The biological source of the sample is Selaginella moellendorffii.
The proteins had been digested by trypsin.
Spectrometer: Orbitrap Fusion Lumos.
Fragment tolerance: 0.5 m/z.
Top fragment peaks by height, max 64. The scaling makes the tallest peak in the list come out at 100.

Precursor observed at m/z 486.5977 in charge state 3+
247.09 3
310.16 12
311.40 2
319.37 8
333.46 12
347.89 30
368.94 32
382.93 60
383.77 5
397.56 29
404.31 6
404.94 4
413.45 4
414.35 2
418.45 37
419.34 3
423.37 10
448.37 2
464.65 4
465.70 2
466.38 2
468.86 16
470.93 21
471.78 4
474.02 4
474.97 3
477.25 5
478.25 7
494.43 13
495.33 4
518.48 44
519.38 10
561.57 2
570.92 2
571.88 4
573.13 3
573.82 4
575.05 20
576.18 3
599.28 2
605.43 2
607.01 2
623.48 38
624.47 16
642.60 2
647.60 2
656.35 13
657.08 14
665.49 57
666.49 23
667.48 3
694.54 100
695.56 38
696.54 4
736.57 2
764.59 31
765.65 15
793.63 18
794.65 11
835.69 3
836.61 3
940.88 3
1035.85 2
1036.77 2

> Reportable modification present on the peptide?
No.

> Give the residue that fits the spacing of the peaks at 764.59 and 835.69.
They sit 71.10 apart, and that matches alanine (A) (residue mass 71.04).

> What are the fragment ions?
y2	310.16
y3	423.37
y4	494.43
y5	623.48
y6	694.54
y6^2	347.89
y7	793.63
y7^2	397.56
y8^2	470.93
b5	665.49
b5^2	333.46
b6	764.59
b6^2	382.93
b7	835.69
b7^2	418.45
b10^2	575.05
b11^2	656.35
b8-18^2	474.02
b9^2 or b4	518.48
y4+i	495.33
y5+i	624.47
b5+i	666.49
y6+i	695.56
b6+i	765.65
y7+i	794.65

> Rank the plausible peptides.
DRFVFVAEALYK [99%]

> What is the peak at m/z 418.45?
The peak at m/z 418.45 comes from b7^2, that is, the first 7 residues (DRFVFVA), charge 2+.

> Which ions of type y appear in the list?
y2, y3, y4, y5, y6, y7 and y8.